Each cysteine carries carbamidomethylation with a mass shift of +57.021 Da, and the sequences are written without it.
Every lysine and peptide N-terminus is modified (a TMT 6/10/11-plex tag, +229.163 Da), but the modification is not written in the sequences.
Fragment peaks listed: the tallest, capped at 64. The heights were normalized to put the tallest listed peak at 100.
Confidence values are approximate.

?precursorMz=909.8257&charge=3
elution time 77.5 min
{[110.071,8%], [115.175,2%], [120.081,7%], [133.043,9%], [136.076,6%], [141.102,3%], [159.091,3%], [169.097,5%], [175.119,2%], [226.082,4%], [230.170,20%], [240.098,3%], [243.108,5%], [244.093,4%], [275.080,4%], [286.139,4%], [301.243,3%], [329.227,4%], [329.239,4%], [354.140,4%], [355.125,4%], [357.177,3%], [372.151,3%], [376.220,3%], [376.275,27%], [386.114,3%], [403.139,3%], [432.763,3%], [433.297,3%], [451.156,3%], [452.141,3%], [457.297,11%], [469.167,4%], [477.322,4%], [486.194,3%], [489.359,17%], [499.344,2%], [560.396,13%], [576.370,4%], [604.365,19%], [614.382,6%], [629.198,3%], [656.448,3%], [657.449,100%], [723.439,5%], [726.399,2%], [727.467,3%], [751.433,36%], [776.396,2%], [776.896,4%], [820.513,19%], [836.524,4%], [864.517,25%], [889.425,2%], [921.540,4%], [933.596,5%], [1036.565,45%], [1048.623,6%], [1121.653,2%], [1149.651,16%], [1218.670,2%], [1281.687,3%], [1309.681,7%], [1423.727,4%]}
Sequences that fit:
  VQFFIGDLCNQQDLYPALK	very strong
Modifications: only the fixed ones | Molecular formula: C120[13C]8H197N27[15N]2O34S | Calculated monoisotopic mass: 2726.4508 Da | Error: +1.7 ppm | Protein: Sterol-4-alpha-carboxylate 3-dehydrogenase, decarboxylating (Nsdhl, Q9R1J0) | Organism: Mus musculus | Observed mass: 2726.455 Da | Stretches of unproven order: none
Peak labels:
376.275	y1+
489.359	y2+
560.396	y3+
657.449	y4+
329.227	y4++
820.513	y5+
933.596	y6+
1048.623	y7+
329.239	b1+
457.297	b2+
604.365	b3+
751.433	b4+
864.517	b5+
921.540	b6+
1036.565	b7+
1149.651	b8+
1309.681	b9+
1423.727	b10+
301.243	a1+
576.370	a3+
723.439	a4+
836.524	a5+
1121.653	a8+
1281.687	a9+
141.102	internal PA-CO
169.097	internal PA
243.108	internal NQ
244.093	internal QD
275.080	internal CN
286.139	internal IGD
357.177	internal QDL
372.151	internal QQD
403.139	internal CNQ
486.194	internal NQQD
120.081	imm(F)
133.043	imm(C(cam))
136.076	imm(Y)
230.170	intact tag

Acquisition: The sample analysed here came from Mus musculus. Experimental condition: strain: C57BL/6N; sex: male and female mixed in TMT set. Protease used: trypsin. Fragmentation was carried out by HCD, with Orbitrap Exploris 240 as the instrument.